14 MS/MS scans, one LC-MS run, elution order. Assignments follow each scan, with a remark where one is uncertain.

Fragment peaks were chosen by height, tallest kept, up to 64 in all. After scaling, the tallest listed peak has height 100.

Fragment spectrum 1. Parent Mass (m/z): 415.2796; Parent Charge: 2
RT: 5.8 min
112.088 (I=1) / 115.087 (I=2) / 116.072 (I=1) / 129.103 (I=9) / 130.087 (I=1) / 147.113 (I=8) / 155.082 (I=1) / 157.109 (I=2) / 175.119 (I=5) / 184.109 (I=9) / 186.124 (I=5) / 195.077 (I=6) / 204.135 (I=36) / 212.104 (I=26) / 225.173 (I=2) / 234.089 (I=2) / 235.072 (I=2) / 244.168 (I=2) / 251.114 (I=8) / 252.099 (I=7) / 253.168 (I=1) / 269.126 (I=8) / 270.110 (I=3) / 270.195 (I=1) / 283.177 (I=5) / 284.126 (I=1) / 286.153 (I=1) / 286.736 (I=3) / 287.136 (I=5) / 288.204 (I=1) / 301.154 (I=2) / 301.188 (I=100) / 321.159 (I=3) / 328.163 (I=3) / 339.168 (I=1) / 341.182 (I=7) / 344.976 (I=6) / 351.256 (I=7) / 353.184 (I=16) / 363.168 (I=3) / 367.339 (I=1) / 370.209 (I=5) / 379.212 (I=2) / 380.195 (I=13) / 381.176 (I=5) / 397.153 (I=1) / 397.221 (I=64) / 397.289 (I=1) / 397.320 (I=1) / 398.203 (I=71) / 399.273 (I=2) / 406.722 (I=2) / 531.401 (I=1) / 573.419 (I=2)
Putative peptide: unassigned

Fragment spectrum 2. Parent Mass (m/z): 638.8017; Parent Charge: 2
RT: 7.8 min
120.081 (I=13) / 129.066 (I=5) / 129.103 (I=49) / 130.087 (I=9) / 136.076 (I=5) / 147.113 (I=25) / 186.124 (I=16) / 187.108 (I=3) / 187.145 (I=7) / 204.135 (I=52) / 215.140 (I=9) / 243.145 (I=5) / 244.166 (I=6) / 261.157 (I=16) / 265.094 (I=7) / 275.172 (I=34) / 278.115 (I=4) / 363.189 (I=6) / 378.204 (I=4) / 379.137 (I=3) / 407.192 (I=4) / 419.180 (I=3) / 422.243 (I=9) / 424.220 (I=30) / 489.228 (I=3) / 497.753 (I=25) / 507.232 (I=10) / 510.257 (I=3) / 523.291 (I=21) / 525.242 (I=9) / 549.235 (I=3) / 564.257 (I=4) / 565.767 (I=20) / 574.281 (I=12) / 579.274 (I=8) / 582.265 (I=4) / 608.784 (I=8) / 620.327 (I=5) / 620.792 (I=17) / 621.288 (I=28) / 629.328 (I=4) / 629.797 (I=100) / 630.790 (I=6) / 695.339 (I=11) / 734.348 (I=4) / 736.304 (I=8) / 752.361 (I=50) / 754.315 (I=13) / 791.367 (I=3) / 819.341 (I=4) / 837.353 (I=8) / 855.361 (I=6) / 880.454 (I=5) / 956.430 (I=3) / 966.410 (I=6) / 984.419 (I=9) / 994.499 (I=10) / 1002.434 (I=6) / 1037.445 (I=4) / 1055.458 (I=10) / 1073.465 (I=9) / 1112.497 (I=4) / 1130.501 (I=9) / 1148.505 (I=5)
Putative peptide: unknown

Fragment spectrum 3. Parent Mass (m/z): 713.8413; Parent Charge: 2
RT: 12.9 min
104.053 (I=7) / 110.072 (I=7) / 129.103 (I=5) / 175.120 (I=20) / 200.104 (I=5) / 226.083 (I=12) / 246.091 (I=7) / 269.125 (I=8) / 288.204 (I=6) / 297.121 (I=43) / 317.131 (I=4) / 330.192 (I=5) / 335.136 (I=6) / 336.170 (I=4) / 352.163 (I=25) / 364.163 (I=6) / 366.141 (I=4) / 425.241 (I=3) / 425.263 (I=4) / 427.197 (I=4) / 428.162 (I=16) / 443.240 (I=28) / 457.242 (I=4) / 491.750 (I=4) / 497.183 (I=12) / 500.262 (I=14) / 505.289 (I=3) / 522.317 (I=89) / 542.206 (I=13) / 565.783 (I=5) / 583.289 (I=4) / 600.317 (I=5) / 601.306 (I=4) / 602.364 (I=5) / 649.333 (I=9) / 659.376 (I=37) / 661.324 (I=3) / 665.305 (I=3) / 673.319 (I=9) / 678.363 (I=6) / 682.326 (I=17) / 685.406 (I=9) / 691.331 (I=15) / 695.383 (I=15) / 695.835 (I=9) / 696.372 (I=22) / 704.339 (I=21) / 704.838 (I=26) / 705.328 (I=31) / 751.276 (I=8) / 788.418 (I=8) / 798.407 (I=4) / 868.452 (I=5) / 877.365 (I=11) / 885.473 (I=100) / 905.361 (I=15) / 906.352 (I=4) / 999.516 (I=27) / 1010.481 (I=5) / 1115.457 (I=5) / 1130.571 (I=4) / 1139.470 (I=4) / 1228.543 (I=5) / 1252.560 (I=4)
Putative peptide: (-17.03)-QNAMNPEHPHIR
ID confidence: 99%
Calculated mass: 1425.6572 Da
Backbone bonds with an ion: 10 of 11
Protein: Pyruvate:ferredoxin oxidoreductase (poR, Q726T1)
Location: 205-216
Fragment assignments: 885.473 y(7), 522.317 y(4), 297.121 b(3), 659.376 y(5), 705.328 precursor-17^2, 443.240 y(7)^2, 999.516 y(8), 704.838 precursor-18^2, 175.120 y(1), 428.162 b(4), 905.361 b(8), 500.262 y(8)^2, 542.206 b(5), 226.083 b(2), 877.365 a(8), 788.418 y(6), 751.276 b(7)-17, 269.125 a(3), 104.053 Imm-M, 246.091 int. MN, 110.072 Imm-H, 364.163 int. PEH, 288.204 y(2), 565.783 y(9)^2, 868.452 y(7)-17, 601.306 y(10)^2, 1252.560 b(11), 425.263 y(3), 1139.470 b(10), 491.750 y(8)-17^2, 317.131 int. NAM, 505.289 y(4)-17

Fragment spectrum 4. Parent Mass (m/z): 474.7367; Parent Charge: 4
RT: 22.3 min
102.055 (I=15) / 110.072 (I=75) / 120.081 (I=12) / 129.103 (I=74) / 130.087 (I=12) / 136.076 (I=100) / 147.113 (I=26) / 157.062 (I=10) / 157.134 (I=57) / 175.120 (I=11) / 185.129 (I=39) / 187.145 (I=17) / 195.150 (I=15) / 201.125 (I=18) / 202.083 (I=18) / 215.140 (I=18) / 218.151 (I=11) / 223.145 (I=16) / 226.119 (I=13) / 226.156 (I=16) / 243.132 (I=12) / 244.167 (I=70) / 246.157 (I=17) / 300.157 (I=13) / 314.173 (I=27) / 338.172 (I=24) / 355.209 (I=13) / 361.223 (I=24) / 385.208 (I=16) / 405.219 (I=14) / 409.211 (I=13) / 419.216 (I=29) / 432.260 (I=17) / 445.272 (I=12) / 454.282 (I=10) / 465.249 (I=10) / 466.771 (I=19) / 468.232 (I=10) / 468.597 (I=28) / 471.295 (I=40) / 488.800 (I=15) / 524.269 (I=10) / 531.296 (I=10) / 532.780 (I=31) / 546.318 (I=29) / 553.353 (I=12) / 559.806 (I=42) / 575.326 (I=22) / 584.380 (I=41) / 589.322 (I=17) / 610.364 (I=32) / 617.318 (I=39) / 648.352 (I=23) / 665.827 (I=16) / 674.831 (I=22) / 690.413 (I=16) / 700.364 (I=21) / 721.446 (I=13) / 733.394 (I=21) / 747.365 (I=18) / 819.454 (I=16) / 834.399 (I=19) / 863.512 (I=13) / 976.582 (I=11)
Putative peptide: no reliable match

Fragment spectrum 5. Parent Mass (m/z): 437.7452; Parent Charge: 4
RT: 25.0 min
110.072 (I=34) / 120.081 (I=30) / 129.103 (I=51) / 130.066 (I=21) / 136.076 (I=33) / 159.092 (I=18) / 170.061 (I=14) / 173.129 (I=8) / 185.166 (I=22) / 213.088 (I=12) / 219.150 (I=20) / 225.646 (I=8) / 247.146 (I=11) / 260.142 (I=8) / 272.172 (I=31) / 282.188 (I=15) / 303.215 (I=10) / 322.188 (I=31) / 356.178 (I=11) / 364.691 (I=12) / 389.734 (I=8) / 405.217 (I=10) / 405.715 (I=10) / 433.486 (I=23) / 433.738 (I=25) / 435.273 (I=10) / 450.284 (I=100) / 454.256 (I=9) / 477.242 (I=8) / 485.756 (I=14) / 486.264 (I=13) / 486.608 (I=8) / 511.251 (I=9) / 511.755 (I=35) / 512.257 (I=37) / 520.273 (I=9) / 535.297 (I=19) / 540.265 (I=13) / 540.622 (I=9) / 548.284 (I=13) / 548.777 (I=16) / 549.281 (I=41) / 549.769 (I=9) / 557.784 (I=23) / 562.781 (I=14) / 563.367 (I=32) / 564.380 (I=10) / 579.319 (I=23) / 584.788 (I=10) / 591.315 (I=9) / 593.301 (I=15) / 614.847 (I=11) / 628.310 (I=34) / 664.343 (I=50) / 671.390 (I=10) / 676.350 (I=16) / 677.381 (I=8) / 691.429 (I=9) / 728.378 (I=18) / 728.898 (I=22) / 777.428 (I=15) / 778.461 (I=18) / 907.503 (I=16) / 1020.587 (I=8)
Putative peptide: not identified

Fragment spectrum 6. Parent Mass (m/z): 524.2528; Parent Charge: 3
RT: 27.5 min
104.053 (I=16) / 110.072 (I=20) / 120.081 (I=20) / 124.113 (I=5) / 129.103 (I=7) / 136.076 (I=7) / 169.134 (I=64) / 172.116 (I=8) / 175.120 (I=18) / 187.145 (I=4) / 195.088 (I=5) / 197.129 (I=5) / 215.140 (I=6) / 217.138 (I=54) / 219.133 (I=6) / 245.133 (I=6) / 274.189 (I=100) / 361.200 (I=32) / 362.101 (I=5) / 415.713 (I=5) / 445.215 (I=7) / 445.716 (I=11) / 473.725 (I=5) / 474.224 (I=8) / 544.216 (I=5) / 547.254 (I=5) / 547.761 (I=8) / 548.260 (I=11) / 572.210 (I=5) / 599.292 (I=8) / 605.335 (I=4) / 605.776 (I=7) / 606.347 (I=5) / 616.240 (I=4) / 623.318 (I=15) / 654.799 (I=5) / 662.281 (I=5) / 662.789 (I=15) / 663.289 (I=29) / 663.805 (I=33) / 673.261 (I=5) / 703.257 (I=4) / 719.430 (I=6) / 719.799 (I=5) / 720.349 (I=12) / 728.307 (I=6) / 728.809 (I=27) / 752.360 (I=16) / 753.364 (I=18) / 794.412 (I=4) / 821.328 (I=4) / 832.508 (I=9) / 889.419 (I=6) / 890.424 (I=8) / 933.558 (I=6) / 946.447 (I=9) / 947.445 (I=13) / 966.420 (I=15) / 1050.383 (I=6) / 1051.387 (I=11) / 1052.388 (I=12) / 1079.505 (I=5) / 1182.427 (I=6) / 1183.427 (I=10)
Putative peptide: MIESYLDRSDWR
ID confidence: 85%
Calculated mass: 1569.7246 Da
Backbone bonds with an ion: 6 of 11
Protein: Anaerobic ribonucleoside-triphosphate reductase, putative (DVU_2947, Q727A8)
Location: 104-115
Fragment assignments: 217.138 a(2), 663.805 y(10)^2, 361.200 y(2), 175.120 y(1), 104.053 Imm-M, 720.349 y(11)^2, 548.260 b(9)^2, 599.292 y(9)^2, 605.776 b(10)^2, 136.076 Imm-Y, 245.133 b(2), 654.799 y(10)-18^2, 547.254 y(8)-17^2
Probably mixed in: LMDDFGHESFDVR (3+, m/z 523.24): 274.189 y(2), 623.318 y(5), 752.360 y(6), 889.419 y(7), 946.447 y(8)

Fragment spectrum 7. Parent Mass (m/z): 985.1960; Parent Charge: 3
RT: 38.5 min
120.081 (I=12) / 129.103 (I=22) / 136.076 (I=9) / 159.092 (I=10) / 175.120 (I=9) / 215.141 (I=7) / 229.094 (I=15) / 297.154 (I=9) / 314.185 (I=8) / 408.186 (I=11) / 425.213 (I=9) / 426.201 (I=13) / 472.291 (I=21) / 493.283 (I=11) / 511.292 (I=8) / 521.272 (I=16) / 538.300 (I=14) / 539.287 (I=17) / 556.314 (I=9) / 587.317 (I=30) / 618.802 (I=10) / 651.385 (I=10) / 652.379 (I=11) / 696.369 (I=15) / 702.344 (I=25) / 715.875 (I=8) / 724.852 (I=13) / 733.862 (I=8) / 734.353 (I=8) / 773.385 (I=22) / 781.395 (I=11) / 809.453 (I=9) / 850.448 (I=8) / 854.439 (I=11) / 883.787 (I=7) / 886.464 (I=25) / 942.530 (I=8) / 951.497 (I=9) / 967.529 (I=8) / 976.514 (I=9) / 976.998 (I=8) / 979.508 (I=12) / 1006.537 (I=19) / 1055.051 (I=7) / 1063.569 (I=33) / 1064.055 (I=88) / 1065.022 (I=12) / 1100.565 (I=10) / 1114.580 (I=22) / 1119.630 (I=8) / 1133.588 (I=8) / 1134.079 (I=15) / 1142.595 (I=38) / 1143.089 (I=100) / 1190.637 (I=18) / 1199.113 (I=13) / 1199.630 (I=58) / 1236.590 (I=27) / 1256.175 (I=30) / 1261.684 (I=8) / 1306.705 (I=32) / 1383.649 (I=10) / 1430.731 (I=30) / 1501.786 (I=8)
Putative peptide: AVLVLGHM(+15.99)NPDTDSIIAAIGVADLM(+15.99)TKR
ID confidence: 90%
Calculated mass: 2952.5413 Da
Backbone bonds with an ion: 8 of 27
Protein: inorganic diphosphatase (ppaC, Q72BJ9)
Location: 2-29
Fragment assignments: 587.317 y(11)-17^2, 1006.537 y(9), 1190.637 y(11), 724.852 b(14)-18^2, 979.508 precursor-17^3, 781.395 b(15)-18^2, 951.497 b(9), 175.120 y(1), 850.448 y(7), 1261.684 y(12), 733.862 b(14)^2, 1119.630 y(10)

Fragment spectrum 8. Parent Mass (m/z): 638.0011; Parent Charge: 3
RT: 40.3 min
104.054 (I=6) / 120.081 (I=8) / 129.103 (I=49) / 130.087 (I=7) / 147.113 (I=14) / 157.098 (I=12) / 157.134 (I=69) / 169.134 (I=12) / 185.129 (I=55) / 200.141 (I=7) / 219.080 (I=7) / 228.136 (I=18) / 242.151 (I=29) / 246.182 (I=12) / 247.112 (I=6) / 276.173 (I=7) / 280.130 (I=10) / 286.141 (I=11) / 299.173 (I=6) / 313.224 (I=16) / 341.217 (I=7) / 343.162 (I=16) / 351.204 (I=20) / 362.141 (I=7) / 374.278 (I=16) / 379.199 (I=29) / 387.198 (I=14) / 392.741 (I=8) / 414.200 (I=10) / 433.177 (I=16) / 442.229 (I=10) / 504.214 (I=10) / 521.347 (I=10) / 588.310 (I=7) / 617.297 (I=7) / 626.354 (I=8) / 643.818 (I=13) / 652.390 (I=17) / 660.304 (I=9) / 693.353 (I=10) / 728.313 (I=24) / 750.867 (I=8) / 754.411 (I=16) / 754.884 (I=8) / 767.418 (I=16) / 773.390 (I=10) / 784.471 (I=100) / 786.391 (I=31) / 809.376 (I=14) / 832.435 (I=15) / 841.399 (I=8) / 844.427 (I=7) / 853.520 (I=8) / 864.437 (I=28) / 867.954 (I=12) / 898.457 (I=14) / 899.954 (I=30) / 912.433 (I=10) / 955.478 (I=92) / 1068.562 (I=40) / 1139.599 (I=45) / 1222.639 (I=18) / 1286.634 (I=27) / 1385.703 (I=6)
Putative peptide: IAGVADVM(+15.99)ALGMDMFKVK
ID confidence: 99%
Calculated mass: 1910.9668 Da
Backbone bonds with an ion: 17 of 17
Protein: inorganic diphosphatase (ppaC, Q72BJ9)
Location: 169-186
Fragment assignments: 955.478 y(8), 157.134 a(2), 185.129 b(2), 129.103 y(1)-18, 1139.599 y(10), 1068.562 y(9), 786.391 y(14)^2, 899.954 y(17)^2, 242.151 b(3), 864.437 y(16)^2, 1286.634 y(11), 1222.639 y(11)-64, 228.136 int. AGV, 652.390 y(5), 343.162 int. GVAD, 767.418 y(6), 433.177 int. ADVM(+15.99), 374.278 y(3), 313.224 a(4), 832.435 y(16)-64^2, 898.457 y(7), 147.113 y(1), 643.818 y(11)^2, 157.098 int. GV, 246.182 y(2), 867.954 y(17)-64^2, 286.141 int. VAD, 773.390 b(8), 521.347 y(4), 693.353 y(12)^2, 750.867 y(13)^2, 626.354 b(7), 120.081 Imm-F, 844.427 b(9), 362.141 int. DVM(+15.99), 219.080 int. M(+15.99)A, 341.217 b(4), 276.173 int. FK, 130.087 y(1)-17, 1385.703 y(12), 299.173 int. AGVA, 104.054 Imm-M, 247.112 int. VM(+15.99)

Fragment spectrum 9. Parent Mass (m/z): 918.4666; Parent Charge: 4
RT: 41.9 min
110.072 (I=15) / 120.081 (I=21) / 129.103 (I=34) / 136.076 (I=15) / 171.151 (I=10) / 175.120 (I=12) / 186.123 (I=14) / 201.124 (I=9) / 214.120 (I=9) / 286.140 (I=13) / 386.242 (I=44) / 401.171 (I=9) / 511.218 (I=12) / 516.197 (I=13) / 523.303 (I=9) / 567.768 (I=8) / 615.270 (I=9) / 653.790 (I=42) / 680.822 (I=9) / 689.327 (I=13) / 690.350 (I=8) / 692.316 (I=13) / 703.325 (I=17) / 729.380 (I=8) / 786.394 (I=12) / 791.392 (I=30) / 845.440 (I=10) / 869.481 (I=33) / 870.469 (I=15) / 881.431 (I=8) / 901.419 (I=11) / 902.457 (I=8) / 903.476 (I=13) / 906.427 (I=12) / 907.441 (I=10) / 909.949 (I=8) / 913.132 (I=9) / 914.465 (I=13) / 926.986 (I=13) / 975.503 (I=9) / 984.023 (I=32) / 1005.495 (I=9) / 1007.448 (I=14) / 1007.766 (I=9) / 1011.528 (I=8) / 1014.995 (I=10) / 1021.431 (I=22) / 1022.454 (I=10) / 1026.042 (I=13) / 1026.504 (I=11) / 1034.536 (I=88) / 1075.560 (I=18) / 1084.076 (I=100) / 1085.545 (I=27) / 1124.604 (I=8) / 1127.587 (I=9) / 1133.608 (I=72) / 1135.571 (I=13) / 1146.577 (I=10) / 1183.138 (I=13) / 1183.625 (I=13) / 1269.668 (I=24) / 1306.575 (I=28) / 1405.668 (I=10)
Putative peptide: GMDKM(+15.99)LVDDLGDVVVTNDGVTILREMSVEHPAAK
ID confidence: 50%
Could also be: GM(+15.99)DKMLVDDLGDVVVTNDGVTILREMSVEHPAAK [35%]
These differ only in where the modification sits.
Fragment assignments, taking the likeliest candidate: 1084.076 y(20)^2, 1034.536 y(19)^2, 1133.608 y(21)^2, 386.242 y(4), 653.790 b(12)^2, 129.103 y(1)-18, 869.481 y(16)^2, 984.023 y(18)^2, 791.392 b(7), 1306.575 b(12), 1021.431 b(9), 1075.560 y(20)-17^2, 703.325 b(13)^2, 110.072 Imm-H, 692.316 b(6), 286.140 int. DLG, 926.986 y(17)^2, 1183.138 y(22)^2, 1026.042 y(19)-17^2, 511.218 b(9)^2, 906.427 b(8), 901.419 b(17)-17^2, 1405.668 b(13), 523.303 y(5), 975.503 y(18)-17^2, 401.171 int. DDLG, 201.124 y(2)-17, 567.768 b(10)^2, 909.949 b(17)^2, 1124.604 y(21)-18^2

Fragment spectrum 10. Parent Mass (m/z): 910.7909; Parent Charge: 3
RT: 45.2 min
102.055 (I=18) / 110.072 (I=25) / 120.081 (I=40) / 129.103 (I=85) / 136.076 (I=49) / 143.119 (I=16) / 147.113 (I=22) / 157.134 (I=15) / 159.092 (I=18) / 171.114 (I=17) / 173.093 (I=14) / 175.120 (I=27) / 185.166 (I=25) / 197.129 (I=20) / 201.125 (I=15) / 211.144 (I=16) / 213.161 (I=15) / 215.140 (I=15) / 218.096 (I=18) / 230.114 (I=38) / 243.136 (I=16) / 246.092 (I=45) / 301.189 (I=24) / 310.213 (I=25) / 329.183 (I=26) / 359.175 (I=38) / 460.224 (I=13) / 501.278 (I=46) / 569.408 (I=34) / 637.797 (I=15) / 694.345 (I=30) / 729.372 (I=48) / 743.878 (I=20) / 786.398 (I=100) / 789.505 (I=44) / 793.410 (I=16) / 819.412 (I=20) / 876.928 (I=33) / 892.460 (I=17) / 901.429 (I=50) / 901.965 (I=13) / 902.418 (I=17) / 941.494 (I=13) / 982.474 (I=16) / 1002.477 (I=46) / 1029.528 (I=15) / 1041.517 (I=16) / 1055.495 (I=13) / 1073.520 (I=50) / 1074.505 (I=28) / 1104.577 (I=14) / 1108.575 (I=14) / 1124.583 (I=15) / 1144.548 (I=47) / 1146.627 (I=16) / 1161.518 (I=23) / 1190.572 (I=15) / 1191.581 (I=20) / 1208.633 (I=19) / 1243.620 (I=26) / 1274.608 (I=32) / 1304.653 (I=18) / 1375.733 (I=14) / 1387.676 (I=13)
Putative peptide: not identified
Several fragments fit a peptide of similar m/z: NMITGAAQMDGAIIVVAATDGPMPQTR (3+, m/z 910.46): 175.120 y(1), 246.092 b(2), 359.175 b(3), 460.224 b(4), 501.278 y(4), 729.372 y(6), 786.398 y(7), 1144.548 y(11), 1387.676 b(14)

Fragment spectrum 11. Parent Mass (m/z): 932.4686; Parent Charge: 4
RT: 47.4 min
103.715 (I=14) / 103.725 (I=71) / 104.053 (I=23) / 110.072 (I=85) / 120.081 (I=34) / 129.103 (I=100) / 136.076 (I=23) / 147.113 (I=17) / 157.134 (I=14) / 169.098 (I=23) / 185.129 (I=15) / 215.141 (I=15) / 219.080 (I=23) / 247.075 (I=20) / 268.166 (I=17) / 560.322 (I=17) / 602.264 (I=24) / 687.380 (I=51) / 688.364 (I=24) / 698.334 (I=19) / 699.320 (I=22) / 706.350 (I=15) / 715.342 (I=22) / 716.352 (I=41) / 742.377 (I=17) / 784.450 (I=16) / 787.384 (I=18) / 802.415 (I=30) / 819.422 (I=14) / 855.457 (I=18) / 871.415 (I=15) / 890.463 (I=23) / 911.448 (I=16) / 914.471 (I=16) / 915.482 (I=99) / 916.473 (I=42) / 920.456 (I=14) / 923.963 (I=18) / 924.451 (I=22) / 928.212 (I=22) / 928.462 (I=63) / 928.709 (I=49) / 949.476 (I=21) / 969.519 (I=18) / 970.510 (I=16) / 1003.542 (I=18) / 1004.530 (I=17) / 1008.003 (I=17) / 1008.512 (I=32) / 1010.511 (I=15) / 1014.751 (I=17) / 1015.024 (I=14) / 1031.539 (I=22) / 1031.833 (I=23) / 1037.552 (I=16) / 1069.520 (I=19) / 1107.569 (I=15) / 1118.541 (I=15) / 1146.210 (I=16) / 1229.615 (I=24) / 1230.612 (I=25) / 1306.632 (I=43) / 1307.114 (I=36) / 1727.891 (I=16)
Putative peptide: KYGDEILALLGTADDHPVLHEM(+15.99)WHMSDLFTKK
ID confidence: 55%
Could also be: KYGDEILALLGTADDHPVLHEMWHM(+15.99)SDLFTKK [5%]
These differ only in where the modification sits.
Fragment assignments, taking the likeliest candidate: 129.103 y(1)-18, 110.072 Imm-H, 928.462 precursor-17^4+i, 928.709 precursor-17^4+2i, 916.473 precursor-64^4, 120.081 Imm-F, 1008.512 y(16)^2+i, 890.463 b(8), 104.053 Imm-M, 136.076 Imm-Y, 928.212 precursor-17^4, 969.519 y(8), 1003.542 b(9), 1008.003 y(16)^2, 147.113 y(1), 706.350 b(6), 819.422 b(7)

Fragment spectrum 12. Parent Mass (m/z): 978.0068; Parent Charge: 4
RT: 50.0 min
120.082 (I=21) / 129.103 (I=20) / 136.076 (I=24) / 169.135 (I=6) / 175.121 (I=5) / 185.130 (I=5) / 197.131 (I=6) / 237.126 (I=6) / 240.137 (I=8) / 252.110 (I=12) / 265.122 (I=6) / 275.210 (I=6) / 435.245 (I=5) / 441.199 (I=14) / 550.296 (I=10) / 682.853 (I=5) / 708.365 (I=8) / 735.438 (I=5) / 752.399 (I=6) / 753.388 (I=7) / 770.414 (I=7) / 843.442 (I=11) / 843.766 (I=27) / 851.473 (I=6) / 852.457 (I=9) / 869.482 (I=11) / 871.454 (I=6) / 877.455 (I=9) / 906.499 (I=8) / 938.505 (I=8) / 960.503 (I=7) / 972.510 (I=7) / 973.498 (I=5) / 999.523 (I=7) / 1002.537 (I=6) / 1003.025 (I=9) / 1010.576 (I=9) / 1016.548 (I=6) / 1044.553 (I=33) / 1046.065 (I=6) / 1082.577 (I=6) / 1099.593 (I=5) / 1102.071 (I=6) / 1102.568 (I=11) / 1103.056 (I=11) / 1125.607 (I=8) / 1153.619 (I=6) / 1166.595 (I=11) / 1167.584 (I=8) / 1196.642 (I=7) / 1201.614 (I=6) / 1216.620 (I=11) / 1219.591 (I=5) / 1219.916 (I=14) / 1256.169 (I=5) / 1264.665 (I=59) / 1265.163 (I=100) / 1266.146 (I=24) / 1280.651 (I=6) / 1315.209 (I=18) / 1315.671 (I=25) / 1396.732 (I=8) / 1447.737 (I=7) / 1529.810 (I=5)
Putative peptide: QKDPSTLVFTYTPVEDPAVYKDAFADFQAFLEKK
ID confidence: 90%
Calculated mass: 3907.9560 Da
Backbone bonds with an ion: 14 of 33
Protein: Phosphonate ABC transporter, periplasmic phosphonate-binding protein, putative (DVU_1937, Q72AQ5)
Location: 54-87
Fragment assignments: 1265.163 y(22)^2+i, 1264.665 y(22)^2, 1044.553 y(18)^2, 136.076 Imm-Y, 120.082 Imm-F, 129.103 y(1)-18, 441.199 int. PVED, 1102.568 y(19)^2+i, 869.482 b(8), 843.442 y(22)^3, 1166.595 y(20)^2, 550.296 b(10)-18^2, 1010.576 y(8), 852.457 b(8)-17, 1125.607 y(9), 240.137 b(2)-17, 1396.732 y(12)-18, 999.523 b(9)-17, 960.503 y(16)^2, 770.414 b(7), 1196.642 y(10), 753.388 b(7)-17, 752.399 b(7)-18, 275.210 y(2), 1016.548 b(9), 1280.651 b(11), 851.473 b(8)-18, 1102.071 y(19)^2, 973.498 precursor-18^4, 1099.593 b(10)-18, 735.438 y(6), 682.853 b(12)-17^2, 435.245 b(8)^2

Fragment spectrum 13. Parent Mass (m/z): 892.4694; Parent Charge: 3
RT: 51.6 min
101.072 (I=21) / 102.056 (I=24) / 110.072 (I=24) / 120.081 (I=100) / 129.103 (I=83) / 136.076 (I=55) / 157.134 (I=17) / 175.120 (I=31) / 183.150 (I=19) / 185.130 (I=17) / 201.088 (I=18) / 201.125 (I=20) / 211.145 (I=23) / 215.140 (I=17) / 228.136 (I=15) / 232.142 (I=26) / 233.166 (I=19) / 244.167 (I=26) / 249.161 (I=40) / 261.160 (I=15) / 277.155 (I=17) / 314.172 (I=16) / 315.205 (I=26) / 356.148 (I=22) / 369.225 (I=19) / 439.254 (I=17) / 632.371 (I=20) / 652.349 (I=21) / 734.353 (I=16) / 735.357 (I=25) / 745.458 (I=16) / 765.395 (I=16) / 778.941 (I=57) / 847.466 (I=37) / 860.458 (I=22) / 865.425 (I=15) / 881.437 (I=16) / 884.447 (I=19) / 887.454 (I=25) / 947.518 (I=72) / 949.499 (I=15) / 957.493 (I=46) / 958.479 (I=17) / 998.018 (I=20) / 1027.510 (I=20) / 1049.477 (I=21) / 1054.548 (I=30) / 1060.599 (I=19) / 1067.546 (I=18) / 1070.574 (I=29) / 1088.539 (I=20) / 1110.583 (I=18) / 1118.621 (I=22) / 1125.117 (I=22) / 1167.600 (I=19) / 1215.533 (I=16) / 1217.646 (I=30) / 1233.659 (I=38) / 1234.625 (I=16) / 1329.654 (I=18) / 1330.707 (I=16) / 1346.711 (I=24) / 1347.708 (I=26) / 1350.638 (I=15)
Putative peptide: no reliable match

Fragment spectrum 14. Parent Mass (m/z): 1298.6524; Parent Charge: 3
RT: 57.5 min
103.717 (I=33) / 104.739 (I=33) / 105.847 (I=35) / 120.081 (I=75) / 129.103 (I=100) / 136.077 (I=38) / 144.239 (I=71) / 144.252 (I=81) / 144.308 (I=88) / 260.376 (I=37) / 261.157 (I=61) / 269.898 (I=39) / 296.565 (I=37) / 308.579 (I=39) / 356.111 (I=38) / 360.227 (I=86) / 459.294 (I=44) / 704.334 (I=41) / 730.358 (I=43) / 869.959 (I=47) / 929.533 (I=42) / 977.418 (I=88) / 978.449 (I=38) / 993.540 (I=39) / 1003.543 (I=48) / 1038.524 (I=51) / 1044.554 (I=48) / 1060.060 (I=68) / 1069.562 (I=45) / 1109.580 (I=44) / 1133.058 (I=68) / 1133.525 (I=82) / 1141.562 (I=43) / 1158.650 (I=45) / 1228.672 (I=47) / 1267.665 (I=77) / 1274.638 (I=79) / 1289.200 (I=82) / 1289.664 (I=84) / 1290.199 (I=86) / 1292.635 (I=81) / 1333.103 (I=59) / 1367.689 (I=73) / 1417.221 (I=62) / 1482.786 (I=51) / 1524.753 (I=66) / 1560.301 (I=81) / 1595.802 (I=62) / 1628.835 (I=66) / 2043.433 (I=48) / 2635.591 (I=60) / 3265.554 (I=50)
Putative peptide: unassigned

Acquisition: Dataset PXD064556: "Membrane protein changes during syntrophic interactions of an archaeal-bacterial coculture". The study covers Nitratidesulfovibrio vulgaris str. Hildenborough and Methanococcus maripaludis S2. Proteins were digested with trypsin. Instrument: Orbitrap Exploris 480; fragmentation: HCD.